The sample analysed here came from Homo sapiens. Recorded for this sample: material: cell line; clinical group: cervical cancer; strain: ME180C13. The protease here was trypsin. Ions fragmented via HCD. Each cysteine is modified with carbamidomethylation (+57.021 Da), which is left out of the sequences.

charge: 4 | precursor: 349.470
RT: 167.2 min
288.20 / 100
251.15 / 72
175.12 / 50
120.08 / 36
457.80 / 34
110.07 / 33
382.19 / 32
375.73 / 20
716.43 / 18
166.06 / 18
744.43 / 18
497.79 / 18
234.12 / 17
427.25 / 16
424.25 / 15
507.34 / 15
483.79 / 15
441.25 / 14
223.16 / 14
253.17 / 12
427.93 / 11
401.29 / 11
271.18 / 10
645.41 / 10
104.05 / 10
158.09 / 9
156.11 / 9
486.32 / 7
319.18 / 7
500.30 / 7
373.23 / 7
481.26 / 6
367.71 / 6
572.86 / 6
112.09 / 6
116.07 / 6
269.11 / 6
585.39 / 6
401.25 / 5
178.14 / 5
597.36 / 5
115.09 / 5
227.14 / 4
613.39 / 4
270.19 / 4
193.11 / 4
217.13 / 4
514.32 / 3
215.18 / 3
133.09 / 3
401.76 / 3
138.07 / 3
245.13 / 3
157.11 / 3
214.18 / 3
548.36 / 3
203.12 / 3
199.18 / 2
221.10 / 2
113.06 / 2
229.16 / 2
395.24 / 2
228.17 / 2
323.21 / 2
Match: LHMVLRPFLLR, probability 0.99
Modifications: none
Elemental formula: C66H111N19O12S
Theoretical neutral mass: 1393.8380 Da
Matched intensity: 70%
Bonds covered: 9 of 10
Protein's organism: Homo sapiens
Order not shown by the fragments: L5-R6
Fragment assignments: 104.05 immonium M, 110.07 immonium H, 112.09 immonium R-NH3, 120.08 immonium F, 157.11 y1-H2O, 158.09 y1-NH3, 175.12 y1, 217.13 PF-CO internal, 223.16 a2, 245.13 PF internal, 251.15 b2, 269.11 HM internal, 270.19 y2-H2O, 271.18 y2-NH3, 288.20 y2, 323.21 y5++, 375.73 b6++, 382.19 b3, 401.29 y3, 424.25 b7++, 427.93 y10+++, 457.80 y7++, 481.26 b4, 497.79 b8++, 500.30 MVLR internal, 507.34 y8++, 514.32 LRPF internal, 548.36 y4, 572.86 y9++, 645.41 y5